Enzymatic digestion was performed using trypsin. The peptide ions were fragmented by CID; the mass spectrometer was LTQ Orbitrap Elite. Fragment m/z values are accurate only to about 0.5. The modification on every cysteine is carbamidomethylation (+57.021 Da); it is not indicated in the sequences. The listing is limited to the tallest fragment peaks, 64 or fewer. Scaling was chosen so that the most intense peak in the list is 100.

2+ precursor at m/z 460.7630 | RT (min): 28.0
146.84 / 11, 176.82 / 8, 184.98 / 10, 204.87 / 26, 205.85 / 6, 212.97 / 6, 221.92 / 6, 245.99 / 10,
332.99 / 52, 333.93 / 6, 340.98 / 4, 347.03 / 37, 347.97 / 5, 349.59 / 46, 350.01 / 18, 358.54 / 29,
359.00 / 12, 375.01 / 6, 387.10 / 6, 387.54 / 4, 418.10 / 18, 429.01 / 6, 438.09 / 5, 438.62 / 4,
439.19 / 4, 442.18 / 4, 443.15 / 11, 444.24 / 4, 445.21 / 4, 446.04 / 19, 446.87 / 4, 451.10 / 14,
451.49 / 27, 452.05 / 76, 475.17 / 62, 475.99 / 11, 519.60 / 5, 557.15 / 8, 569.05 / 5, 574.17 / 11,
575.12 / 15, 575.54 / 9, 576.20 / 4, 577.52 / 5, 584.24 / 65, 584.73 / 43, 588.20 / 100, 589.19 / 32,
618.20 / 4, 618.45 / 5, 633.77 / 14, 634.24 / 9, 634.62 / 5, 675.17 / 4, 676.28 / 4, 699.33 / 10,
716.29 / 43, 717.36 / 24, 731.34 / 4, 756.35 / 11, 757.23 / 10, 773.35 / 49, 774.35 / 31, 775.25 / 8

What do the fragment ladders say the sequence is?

The precursor ion (m/z 460.7630, charge 2+) has a neutral mass of 919.511 Da.

y series read C-terminus first; origin at water plus a proton (19.018):
y1 146.84: +127.82 = K/Q
y2 245.99: +99.15 = V
y3 347.03: +101.04 = T
y4 475.17: +128.14 = K/Q
y5 588.20: +113.03 = L/I
y6 716.29: +128.09 = K/Q
y7 773.35: +57.06 = G
Taking the last y ion from MH+ leaves 147.17 = F

Stepping through the b ions from the N-terminus, beginning from a proton (1.007):
b2 204.87: +203.86 = a gap (could be F + G, or G + M(+15.99), in either order)
b3 332.99: +128.12 = K/Q
b4 446.04: +113.05 = L/I
b5 574.17: +128.13 = K/Q
b6 675.17: +101.00 = T
Delta mass, final b ion to full peptide (MH+ minus water): 227.34 = a gap (could be A + R, or K/Q + V, or L/I + N, in either order)

The match is FGQIQTVK (calculated mass 919.513 Da). Telling L from I or K from Q takes more than these masses.

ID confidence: confident
Peaks accounted for: 146.84 -> y1, 245.99 -> y2, 347.03 -> y3, 475.17 -> y4, 588.20 -> y5, 716.29 -> y6, 358.54 -> y6(2+), 773.35 -> y7, 387.10 -> y7(2+), 204.87 -> b2, 332.99 -> b3, 446.04 -> b4, 574.17 -> b5, 675.17 -> b6, 429.01 -> b4-NH3, 557.15 -> b5-NH3, 418.10 -> a4, 756.35 -> b7-H2O or y7-NH3, 452.05 -> precursor-H2O(2+), 446.87 -> b4 isotope, 475.99 -> y4 isotope, 589.19 -> y5 isotope, 717.36 -> y6 isotope